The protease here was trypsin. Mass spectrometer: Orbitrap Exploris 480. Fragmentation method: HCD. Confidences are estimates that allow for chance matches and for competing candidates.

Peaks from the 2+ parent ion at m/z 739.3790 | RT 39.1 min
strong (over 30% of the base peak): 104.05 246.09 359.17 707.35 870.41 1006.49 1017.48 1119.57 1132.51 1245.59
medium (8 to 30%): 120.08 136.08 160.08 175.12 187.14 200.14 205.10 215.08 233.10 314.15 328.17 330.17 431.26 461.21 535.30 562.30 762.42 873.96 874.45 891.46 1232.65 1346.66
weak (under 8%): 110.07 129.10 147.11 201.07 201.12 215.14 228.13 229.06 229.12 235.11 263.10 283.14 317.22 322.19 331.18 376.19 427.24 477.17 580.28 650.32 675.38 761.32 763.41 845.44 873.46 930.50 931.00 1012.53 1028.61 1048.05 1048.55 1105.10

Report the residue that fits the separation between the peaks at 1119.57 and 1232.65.
The peaks are 113.08 apart, matching leucine or isoleucine (L/I) with residue mass 113.08.

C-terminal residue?
K (lysine).

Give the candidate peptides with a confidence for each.
MNILDESLMNAVK
Match confidence: 0.98

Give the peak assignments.
147.11 [y1 +K], 317.22 [y3 +AV], 431.26 [y4 +N], 562.30 [y5 +M], 675.38 [y6 +L], 762.42 [y7 +S], 891.46 [y8 +E], 1006.49 [y9 +D], 1119.57 [y10 +L], 1232.65 [y11 +I], 246.09 [b2 +MN], 359.17 [b3 +I], 129.10 [y1-H2O], 873.46 [y8-H2O], 874.45 [y8-NH3], 229.06 [b2-NH3], 331.18 [a3], 330.17 [ESL internal], 461.21 [ESLM internal], 104.05 [Imm-M]

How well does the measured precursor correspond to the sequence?
The theoretical m/z is 739.3731, which gives an error of +8.0 ppm.

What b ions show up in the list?
b2 and b3.

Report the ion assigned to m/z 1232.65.
The peak at m/z 1232.65 belongs to y11, i.e. the last 11 residues (ILDESLMNAVK), charge 1+.

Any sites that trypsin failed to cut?
Missed cleavages: none.